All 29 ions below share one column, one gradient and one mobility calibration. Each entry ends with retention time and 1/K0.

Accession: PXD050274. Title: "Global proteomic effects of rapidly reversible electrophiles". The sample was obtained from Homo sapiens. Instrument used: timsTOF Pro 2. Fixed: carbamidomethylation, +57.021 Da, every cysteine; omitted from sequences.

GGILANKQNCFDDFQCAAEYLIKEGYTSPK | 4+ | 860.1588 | 44.1 min | 0.997
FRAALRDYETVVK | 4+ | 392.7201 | 26.9 min | 0.733
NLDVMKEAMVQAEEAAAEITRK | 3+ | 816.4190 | 47.7 min | 1.025
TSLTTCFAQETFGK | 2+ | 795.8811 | 35.0 min | 1.007
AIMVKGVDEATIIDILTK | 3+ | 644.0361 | 46.0 min | 0.889
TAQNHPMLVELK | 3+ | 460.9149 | 27.1 min | 0.781
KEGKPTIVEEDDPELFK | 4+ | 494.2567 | 28.4 min | 0.799
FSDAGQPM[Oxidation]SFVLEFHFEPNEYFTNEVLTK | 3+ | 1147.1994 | 47.8 min | 1.096
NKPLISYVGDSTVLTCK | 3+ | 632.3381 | 33.6 min | 0.905
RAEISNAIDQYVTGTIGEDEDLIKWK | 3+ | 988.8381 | 44.5 min | 1.114
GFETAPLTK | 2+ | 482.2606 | 25.6 min | 0.782
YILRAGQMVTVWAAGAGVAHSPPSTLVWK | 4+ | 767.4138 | 42.3 min | 1.004
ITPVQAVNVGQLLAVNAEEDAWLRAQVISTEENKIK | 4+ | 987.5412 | 50.7 min | 1.120
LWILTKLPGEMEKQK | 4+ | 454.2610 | 36.8 min | 0.780
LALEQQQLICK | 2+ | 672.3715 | 30.1 min | 0.941
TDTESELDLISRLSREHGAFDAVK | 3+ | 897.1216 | 38.4 min | 1.015
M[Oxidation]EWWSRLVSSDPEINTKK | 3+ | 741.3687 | 35.9 min | 0.944
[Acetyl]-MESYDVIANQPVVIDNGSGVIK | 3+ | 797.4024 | 44.8 min | 1.028
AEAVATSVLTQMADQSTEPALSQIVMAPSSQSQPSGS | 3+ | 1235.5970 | 48.7 min | 1.143
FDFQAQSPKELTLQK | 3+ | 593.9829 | 32.1 min | 0.839
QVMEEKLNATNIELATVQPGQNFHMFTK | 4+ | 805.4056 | 38.0 min | 1.005
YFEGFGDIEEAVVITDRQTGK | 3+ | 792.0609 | 42.9 min | 0.981
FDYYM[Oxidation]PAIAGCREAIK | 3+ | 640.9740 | 30.9 min | 0.892
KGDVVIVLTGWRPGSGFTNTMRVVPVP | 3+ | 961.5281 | 43.8 min | 1.013
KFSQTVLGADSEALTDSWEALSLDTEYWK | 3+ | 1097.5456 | 50.5 min | 1.069
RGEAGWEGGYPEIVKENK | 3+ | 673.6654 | 27.4 min | 0.916
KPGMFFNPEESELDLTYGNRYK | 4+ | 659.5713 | 36.2 min | 0.889
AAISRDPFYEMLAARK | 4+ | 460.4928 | 34.5 min | 0.720
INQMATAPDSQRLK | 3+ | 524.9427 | 20.8 min | 0.807